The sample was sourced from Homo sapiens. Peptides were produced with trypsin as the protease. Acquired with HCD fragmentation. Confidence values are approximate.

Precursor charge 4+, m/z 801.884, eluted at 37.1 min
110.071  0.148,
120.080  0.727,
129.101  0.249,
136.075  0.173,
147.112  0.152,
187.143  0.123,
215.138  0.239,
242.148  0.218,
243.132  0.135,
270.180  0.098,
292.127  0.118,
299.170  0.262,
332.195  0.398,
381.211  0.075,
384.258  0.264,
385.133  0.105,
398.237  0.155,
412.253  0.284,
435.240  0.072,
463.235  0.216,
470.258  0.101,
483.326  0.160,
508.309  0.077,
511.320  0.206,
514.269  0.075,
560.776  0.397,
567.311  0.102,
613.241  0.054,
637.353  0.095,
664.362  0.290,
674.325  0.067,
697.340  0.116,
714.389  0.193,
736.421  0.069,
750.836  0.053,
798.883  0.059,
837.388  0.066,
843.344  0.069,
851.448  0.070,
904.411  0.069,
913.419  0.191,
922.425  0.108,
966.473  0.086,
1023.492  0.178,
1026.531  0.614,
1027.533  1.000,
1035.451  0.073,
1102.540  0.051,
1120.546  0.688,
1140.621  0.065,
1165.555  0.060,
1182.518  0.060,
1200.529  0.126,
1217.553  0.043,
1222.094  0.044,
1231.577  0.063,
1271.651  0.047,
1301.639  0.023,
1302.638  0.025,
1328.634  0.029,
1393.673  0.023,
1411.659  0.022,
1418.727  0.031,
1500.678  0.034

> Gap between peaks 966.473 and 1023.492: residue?
The spacing comes out at 57.019. That corresponds to glycine (G), residue mass 57.021.

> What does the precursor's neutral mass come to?
Neutral mass = 4 × (m/z − 1.00728) = 3203.507 Da.

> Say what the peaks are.
147.112 = y1 +K | 508.309 = y4 +FTI | 637.353 = y5 +E | 736.421 = y6 +V | 851.448 = y7 +D | 966.473 = y8 +D | 1023.492 = y9 +G | 1120.546 = y10 +P | 560.776 = y10++ | 243.132 = b2 +EI | 674.325 = b5 +FFH | 837.388 = b6 +Y | 1200.529 = b9 +SEF | 1328.634 = b10 +K | 1500.678 = b12 +GD | 750.836 = b12++ | 922.425 = b15++ +LET | 129.101 = y1-H2O | 1102.540 = y10-H2O | 1231.577 = y11-NH3 | 1035.451 = b8-H2O | 1182.518 = b9-H2O | 913.419 = b15-H2O++ | 215.138 = a2 | 242.148 = int LQ | 385.133 = int PGDD | 613.241 = int PGDDVE | 110.071 = Imm-H | 120.080 = Imm-F | 136.075 = Imm-Y

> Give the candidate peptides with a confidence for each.
EIFFHYSEFKGDLETLQPGDDVEFTIK
Estimated probability: 99%
Other contenders: n/a

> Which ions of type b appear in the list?
b2, b5, b6, b9, b10, b12 and b15.

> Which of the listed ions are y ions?
y1, y4, y5, y6, y7, y8, y9 and y10.

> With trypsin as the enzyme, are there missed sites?
Total missed: 1 (after K10).